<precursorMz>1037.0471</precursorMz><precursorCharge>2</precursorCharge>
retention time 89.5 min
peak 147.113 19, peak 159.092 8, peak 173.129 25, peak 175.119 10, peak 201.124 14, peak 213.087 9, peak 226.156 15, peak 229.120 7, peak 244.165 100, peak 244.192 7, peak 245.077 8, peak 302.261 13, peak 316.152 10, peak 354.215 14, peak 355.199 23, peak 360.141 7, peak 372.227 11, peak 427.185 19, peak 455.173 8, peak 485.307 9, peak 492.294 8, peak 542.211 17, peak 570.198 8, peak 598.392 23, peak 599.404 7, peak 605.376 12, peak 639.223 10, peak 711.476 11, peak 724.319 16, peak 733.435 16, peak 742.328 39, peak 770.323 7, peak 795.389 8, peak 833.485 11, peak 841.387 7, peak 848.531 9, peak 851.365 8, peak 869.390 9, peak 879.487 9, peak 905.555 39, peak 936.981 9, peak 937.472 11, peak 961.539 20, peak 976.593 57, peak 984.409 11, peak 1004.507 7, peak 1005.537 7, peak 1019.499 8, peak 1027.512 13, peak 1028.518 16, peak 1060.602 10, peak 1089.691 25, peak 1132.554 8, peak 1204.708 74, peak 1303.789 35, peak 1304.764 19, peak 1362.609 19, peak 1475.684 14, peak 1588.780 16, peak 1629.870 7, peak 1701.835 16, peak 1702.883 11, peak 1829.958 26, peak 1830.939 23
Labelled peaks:
y1	147.113
y2	244.165
y3	372.227
y4	485.307
y5	598.392
y6	711.476
y7	848.531
y8	905.555
y9	976.593
y10	1089.691
y11	1204.708
y12	1303.789
y16^2+	879.487
y17^2+	936.981
b2	201.124
b3	316.152
b5	542.211
b7	770.323
b8	869.390
b9	984.409
b13	1362.609
b14	1475.684
b15	1588.780
b17	1829.958
y2-H2O	226.156
y3-H2O	354.215
y3-NH3	355.199
b4-H2O	427.185
b6-H2O	639.223
b8-H2O	851.365
a2	173.129
a7	742.328
prec-NH3^2+	1028.518
internal LD	229.120
internal DE	245.077
Suggested sequence: SLDEN[Ammonia-loss]DLVDIAGHILLQPK
Estimated confidence: 75%

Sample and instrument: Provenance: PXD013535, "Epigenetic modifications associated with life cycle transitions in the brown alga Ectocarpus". Sample from Ectocarpus siliculosus. Conditions of this sample: strain: Ec32; material: histones from isolated nuclei; extract: acid-extracted histones, SDS-PAGE gel band, protease digest. The sample was digested using trypsin. Setup: Q Exactive HF-X, HCD.